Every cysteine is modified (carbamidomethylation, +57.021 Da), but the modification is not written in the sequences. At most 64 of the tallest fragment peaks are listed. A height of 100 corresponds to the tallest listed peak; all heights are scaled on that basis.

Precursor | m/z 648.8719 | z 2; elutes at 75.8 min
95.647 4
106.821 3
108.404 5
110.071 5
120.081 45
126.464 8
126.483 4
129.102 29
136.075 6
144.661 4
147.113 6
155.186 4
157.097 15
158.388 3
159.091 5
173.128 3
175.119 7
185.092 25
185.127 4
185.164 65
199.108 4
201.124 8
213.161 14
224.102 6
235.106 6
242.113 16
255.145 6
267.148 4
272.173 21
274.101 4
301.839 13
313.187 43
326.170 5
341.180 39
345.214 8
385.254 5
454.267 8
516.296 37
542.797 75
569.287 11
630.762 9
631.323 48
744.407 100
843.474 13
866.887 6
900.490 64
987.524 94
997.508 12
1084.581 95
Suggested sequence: LVPSGVLDMIPR (confidence 99%)
Calculated mass: 1295.7271 Da; Precursor error: +1.6 ppm; From protein: Uncharacterized protein (SMACR_01291, A0A8S8ZZR1); Location: 358-369; Measured neutral mass: 1295.729 Da; Residues the ladder does not order: L1-V2
Peaks accounted for:
95.647 4 ?
106.821 3 ?
108.404 5 ?
110.071 5 ?
120.081 45 ?
126.464 8 ?
126.483 4 ?
129.102 29 internal GV-CO
136.075 6 ?
144.661 4 ?
147.113 6 ?
155.186 4 ?
157.097 15 internal GV
158.388 3 ?
159.091 5 ?
173.128 3 ?
175.119 7 y1
185.092 25 internal PS
185.127 4 ?
185.164 65 a2
199.108 4 ?
201.124 8 ?
213.161 14 b2
224.102 6 internal PSG-H2O
235.106 6 ?
242.113 16 internal PSG
255.145 6 y2-NH3
267.148 4 ?
272.173 21 y2
274.101 4 ?
301.839 13 ?
313.187 43 ?
326.170 5 ?
341.180 39 internal VPSG
345.214 8 ?
385.254 5 y3
454.267 8 b5
516.296 37 y4
542.797 75 y10(2+)
569.287 11 ?
630.762 9 ?
631.323 48 y5
744.407 100 y6
843.474 13 y7
866.887 6 ?
900.490 64 y8
987.524 94 y9
997.508 12 ?
1084.581 95 y10

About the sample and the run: Organism of origin: Sordaria macrospora. Protease for the digest: trypsin.